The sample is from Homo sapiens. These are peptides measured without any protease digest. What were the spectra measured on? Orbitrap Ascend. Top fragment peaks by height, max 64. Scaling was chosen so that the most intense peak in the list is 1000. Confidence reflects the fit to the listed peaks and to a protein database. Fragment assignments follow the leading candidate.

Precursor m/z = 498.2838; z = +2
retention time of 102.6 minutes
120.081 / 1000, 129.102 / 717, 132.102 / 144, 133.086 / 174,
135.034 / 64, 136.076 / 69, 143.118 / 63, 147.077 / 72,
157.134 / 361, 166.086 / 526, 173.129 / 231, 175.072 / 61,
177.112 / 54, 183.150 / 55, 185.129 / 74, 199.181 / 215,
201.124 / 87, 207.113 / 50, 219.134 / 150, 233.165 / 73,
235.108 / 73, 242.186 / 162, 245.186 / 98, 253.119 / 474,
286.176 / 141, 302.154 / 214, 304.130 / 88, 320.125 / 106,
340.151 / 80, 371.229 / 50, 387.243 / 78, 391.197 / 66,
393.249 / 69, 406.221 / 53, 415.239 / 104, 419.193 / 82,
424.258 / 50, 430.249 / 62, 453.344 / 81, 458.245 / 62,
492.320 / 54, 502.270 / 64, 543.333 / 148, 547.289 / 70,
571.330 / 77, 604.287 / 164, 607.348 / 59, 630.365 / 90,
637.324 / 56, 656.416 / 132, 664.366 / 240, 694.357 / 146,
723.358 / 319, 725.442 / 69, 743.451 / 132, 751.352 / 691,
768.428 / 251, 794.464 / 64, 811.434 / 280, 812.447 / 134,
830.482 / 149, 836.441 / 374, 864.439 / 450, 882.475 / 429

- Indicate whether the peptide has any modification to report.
  None.

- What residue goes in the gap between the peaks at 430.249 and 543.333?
  The match is leucine or isoleucine (L/I): gap 113.084, residue mass 113.084.

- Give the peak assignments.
    166.086 y1 +F
  253.119 y2 +S
  340.151 y3 +S
  882.475 y8
  242.186 b2 +IK
  430.249 b4 +MG
  543.333 b5 +L
  656.416 b6 +L
  743.451 b7 +S
  830.482 b8 +S
  235.108 y2-H2O
  207.113 b4-NH3^2
  725.442 b7-H2O
  302.154 internal-MGL
  371.229 internal-GLLS
  415.239 internal-MGLL
  120.081 F immonium

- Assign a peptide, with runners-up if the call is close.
  IKMGLLSSF 99%

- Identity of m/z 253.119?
  m/z 253.119 is assigned as y2, that is, the last 2 residues (SF), charge 1+.